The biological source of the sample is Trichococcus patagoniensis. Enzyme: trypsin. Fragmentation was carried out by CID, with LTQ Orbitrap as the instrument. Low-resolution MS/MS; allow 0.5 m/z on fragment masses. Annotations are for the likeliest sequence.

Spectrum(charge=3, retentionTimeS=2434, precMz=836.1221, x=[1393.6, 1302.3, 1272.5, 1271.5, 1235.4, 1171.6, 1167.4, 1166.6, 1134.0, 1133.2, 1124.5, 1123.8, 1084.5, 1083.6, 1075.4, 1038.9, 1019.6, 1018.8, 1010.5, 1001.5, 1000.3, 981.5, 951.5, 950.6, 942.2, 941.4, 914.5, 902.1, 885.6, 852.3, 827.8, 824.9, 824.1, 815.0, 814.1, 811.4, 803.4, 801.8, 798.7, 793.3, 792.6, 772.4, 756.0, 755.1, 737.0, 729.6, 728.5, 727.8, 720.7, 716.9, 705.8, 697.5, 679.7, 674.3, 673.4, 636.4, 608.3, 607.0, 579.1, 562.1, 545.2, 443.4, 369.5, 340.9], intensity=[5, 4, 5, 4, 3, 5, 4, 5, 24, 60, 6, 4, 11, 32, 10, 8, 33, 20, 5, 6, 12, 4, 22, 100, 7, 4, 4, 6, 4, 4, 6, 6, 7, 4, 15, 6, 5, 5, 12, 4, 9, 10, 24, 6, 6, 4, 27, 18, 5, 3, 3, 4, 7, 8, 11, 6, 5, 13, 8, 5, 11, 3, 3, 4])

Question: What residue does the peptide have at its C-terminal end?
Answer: Arginine, written R.

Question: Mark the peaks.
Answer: [(545.2, "y4"), (607.0, "b5"), (636.4, "y11^2+"), (673.4, "y5"), (728.5, "y13-18^2+"), (756.0, "y20^3+"), (772.4, "y6"), (798.7, "y21^3+"), (801.8, "y14^2+"), (803.4, "b7"), (811.4, "b15^2+"), (852.3, "y15^2+"), (885.6, "y7"), (902.1, "y16^2+"), (950.6, "y17^2+"), (981.5, "b18^2+"), (1000.3, "y8"), (1001.5, "y8 13C"), (1018.8, "y18^2+"), (1083.6, "y19^2+"), (1133.2, "y20^2+"), (1166.6, "b21^2+"), (1235.4, "b11"), (1271.5, "y11"), (1393.6, "b13")]

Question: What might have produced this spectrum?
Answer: IQVEHPVTEMATGIDIVKEQLR
Certainty: confident
Alternatives: -

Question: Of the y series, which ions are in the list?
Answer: y4, y5, y6, y7, y8, y11, y14, y15, y16, y17, y18, y19, y20 and y21.

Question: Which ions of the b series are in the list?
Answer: b5, b7, b11, b13, b15, b18 and b21.

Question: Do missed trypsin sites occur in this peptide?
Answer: Missed cleavages: 1; C-terminal to K18.